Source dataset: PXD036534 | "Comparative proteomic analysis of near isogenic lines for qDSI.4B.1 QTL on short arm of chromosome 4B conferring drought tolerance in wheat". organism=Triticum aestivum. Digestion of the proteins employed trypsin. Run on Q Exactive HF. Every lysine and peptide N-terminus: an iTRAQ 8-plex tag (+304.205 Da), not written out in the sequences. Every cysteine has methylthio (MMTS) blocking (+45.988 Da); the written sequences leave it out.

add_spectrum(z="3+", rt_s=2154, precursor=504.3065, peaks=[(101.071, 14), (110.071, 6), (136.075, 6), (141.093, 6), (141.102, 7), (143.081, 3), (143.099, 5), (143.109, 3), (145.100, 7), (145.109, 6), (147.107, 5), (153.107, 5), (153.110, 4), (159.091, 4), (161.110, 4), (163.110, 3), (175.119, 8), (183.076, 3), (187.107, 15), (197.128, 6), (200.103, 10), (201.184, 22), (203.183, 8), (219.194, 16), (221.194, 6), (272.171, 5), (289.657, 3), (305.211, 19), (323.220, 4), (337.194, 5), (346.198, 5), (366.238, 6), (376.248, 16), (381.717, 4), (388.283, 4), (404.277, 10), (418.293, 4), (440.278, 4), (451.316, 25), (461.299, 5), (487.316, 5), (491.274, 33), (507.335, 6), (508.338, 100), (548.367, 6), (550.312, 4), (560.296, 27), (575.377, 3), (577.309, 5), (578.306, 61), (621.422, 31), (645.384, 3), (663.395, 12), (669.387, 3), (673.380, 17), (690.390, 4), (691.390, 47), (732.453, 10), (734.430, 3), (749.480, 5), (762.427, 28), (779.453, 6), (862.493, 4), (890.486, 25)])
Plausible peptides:
#1 AN[Deamidated]SLAQLGK (confident, 99%)
Modified residues: deamidation on N2; Formula: C52[13C]14H115N17[15N]2O20; Monoisotopic mass: 1509.8976 Da; Precursor mass error: +0.0 ppm; Backbone bonds with an ion: 8 of 8; Measured neutral mass: 1509.898 Da; Order not shown by the fragments: none
Fragment annotation: 101.071 is immonium Q, 200.103 is internal AQ, 305.211 is tag ion, 376.248 is b1, 451.316 is y1, 491.274 is b2, 508.338 is y2, 550.312 is a3, 560.296 is b3-H2O, 578.306 is b3, 621.422 is y3, 663.395 is a4, 673.380 is b4-H2O, 691.390 is b4, 732.453 is y4-NH3, 734.430 is a5, 749.480 is y4, 762.427 is b5, 862.493 is a6, 890.486 is b6